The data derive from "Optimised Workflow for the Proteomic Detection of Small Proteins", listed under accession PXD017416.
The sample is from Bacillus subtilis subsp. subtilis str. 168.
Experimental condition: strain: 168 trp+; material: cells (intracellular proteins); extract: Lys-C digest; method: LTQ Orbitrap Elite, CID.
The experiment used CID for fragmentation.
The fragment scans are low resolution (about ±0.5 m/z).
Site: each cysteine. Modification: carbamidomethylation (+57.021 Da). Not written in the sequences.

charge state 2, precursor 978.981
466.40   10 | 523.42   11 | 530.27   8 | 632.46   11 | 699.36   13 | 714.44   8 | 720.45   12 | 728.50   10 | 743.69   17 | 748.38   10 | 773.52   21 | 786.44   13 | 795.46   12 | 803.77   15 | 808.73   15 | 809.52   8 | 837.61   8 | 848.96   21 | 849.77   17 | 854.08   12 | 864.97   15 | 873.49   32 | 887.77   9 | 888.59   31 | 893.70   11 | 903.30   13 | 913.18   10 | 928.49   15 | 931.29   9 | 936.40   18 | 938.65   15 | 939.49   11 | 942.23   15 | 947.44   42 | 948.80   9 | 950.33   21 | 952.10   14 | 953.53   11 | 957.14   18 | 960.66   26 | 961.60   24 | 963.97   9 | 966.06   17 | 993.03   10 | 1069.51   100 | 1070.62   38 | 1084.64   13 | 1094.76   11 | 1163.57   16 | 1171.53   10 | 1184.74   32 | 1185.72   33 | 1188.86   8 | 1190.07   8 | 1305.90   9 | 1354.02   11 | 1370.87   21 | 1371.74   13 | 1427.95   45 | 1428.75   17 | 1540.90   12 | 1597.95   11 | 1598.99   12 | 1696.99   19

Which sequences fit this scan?
LM[+15.9949]VGLGWDPVSSGGGFFSK
Estimated confidence: 0.99

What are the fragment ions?
y7 = 699.36; y8 = 786.44; y9 = 873.49; y11 = 1069.51; y12 = 1184.74; y13 = 1370.87; y14 = 1427.95; y14++ = 714.44; y15 = 1540.90; y16 = 1597.95; y17 = 1696.99; y17++ = 848.96; b5 = 530.27; b7 = 773.52; b8 = 888.59; b10 = 1084.64; b11 = 1171.53; y11 13C = 1070.62; y13 13C = 1371.74; y16 13C = 1598.99

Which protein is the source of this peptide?
Stress response protein SCP2 (yceC, P81100), residues 23 to 41.

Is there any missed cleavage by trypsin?
No missed sites.

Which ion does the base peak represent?
The ion observed at m/z 1069.51 is y11. It represents the last 11 residues (PVSSGGGFFSK), charge 1+.